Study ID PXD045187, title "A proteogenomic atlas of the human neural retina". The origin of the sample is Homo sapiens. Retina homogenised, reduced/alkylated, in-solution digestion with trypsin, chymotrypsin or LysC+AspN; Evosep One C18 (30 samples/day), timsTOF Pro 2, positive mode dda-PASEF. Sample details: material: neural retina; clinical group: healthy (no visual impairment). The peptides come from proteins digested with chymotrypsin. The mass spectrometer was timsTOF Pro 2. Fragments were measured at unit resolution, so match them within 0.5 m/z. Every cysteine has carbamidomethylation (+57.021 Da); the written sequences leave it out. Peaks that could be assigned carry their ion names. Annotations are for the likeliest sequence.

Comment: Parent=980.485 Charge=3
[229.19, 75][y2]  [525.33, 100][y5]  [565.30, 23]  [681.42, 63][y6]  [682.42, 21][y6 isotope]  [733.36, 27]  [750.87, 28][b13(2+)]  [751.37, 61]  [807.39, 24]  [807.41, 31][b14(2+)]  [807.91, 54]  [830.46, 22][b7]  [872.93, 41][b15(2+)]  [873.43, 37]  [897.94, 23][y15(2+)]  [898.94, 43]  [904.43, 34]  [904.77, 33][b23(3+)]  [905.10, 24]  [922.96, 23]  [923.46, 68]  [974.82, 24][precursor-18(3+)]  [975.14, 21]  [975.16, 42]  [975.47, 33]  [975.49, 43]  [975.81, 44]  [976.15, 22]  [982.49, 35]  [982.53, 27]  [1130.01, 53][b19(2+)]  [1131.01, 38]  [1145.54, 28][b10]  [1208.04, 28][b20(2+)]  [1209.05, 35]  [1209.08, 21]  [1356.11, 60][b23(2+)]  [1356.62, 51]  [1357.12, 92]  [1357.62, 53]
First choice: RKLNFNGEGEPEELMVDNWRPAQPL
Confidence: good
Other contenders: none found
Mods: none; Theoretical neutral mass: 2938.4396 Da; Explained intensity: 39%; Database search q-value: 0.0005; Observed mass: 2938.433 Da; Order not fixed by the main ion series: R1-G7, E8-E10, P11-E13, V16-W19, P21-Q23, P24-L25